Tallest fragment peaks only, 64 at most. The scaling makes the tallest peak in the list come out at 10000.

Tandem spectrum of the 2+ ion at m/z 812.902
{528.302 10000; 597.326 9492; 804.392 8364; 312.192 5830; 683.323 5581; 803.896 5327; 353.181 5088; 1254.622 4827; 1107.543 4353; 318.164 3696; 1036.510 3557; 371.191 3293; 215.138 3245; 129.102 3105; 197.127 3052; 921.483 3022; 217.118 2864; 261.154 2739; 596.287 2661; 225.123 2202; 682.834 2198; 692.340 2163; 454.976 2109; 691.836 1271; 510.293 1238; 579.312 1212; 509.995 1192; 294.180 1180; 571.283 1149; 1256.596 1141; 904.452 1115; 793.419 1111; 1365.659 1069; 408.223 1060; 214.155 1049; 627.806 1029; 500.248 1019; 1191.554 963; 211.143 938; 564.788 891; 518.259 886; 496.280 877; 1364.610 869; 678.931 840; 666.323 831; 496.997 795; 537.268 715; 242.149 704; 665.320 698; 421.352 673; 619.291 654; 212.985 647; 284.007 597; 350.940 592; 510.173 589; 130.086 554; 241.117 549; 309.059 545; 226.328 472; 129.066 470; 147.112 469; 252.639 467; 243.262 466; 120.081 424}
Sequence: Q[+0.9840]IQFADQKQEFNK
Confidence: strong
Also possible: QIQ[+0.9840]FADQKQEFNK, very weak
Calculated mass: 1623.7893 Da
Identified fragments for the leading candidate:
804.392  p-NH3²⁺
683.323  y11-NH3²⁺
803.896  p-H2O²⁺
353.181  b3-H2O
1254.622  y10
1107.543  y9
1036.510  y8
371.191  b3
215.138  a2
129.102  y1-H2O
921.483  y7
261.154  y2
225.123  b2-H2O
682.834  b11²⁺
691.836  y11²⁺
571.283  b5-H2O
904.452  y7-NH3
793.419  y6
1365.659  y11-NH3
408.223  y3
214.155  int IQ-CO
627.806  y10²⁺
500.248  b4-H2O
518.259  b4
537.268  y4
242.149  int IQ
665.320  y5
619.291  y10-NH3²⁺
130.086  y1-NH3
147.112  y1
120.081  immonium F

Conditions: Species: Homo sapiens. Enzymatic digestion was performed using trypsin. Fragmentation was carried out by HCD.